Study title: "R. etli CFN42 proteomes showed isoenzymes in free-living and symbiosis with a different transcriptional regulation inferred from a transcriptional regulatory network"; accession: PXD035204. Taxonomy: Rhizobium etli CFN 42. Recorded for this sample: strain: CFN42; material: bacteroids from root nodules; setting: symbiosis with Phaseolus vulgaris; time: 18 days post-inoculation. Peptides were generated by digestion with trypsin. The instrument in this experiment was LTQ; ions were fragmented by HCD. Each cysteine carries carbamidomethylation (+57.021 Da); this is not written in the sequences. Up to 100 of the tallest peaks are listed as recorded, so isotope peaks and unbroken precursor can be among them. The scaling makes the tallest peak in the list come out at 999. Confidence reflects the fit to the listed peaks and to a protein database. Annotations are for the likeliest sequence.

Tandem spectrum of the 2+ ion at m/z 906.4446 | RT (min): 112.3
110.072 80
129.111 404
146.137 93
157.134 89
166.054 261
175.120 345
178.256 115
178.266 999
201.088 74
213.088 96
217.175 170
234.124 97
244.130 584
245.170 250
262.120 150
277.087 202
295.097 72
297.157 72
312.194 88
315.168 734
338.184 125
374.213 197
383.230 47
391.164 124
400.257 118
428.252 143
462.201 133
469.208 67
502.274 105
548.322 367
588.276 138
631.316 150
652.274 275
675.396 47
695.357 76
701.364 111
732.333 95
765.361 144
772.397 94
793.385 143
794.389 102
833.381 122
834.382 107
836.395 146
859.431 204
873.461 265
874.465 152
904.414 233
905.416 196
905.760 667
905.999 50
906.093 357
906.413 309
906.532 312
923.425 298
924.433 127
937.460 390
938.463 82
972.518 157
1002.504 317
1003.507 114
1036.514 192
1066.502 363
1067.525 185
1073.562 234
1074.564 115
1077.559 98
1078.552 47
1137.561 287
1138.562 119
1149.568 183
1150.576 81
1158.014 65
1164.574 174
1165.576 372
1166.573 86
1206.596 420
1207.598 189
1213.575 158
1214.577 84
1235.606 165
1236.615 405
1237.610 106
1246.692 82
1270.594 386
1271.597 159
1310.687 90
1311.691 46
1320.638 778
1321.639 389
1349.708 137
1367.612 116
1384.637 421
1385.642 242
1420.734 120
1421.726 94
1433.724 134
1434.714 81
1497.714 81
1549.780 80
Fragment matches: 175.120 y1, 338.184 y2, 548.322 y4, 695.357 y5, 937.460 y8, 1066.502 y9, 1213.575 y10, 1270.594 y11, 1384.637 y12, 1497.714 y13, 244.130 b3, 315.168 b4, 428.252 b5, 873.461 y8-CH4SO, 1002.504 y9-CH4SO, 1149.568 y10-CH4SO, 1206.596 y11-CH4SO, 1320.638 y12-CH4SO, 1367.612 y12-NH3, 1433.724 y13-CH4SO, 297.157 b4-H2O, 400.257 a5, 391.164 int GFEG, 874.465 y8-CH4SO M+1, 938.463 y8 M+1, 1003.507 y9-CH4SO M+1, 1150.576 y10-CH4SO M+1, 1207.598 y11-CH4SO M+1, 1214.577 y10 M+1, 1271.597 y11 M+1, 1321.639 y12-CH4SO M+1, 1385.642 y12 M+1
Shortlist:
  SGVAINGFEGGQM(ox)PIYR (near certain)
Modifications: oxidation on M13
Formula: C79H122N22O25S
Precursor mass error: +4.1 ppm
Matched intensity: 41%
Bonds covered: 11 of 16
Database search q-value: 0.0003
Source protein: Large ribosomal subunit protein uL15 (rplO, Q2K9J7)
Location: 42-58
Taxon: Rhizobium etli
Observed mass: 1810.875 Da
Order not fixed by the main ion series: S1-V3, G10-Q12, P14-I15